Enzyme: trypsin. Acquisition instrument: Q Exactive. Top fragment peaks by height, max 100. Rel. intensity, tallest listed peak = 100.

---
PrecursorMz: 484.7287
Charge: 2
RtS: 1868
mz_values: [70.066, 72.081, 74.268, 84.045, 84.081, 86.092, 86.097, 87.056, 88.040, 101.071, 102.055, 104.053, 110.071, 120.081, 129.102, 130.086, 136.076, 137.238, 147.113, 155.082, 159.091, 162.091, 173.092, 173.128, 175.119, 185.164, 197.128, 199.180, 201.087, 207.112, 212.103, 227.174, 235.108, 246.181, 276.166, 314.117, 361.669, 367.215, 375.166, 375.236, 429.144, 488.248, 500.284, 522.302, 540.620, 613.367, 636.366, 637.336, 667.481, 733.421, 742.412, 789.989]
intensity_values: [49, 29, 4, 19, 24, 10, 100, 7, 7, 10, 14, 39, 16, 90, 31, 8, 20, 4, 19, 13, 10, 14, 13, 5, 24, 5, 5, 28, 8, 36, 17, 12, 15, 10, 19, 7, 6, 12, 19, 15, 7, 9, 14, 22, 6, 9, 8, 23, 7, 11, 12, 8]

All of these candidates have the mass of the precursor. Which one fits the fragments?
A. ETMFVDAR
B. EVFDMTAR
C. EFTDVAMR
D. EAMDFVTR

Final answer: D, EAMDFVTR.

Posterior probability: 99%
Peak assignments:
| m/z | ion |
|---|---|
| 175.119 | y_1 |
| 276.166 | y_2 |
| 375.236 | y_3 |
| 522.302 | y_4 |
| 637.336 | y_5 |
| 201.087 | b_2 |
| 314.117 | b_3-H2O |
| 429.144 | b_4-H2O |
| 102.055 | a_1 |
| 173.092 | a_2 |
| 72.081 | imm(V) |
| 84.045 | imm(E-H2O) |
| 88.040 | imm(D) |
| 104.053 | imm(M) |
| 120.081 | imm(F) |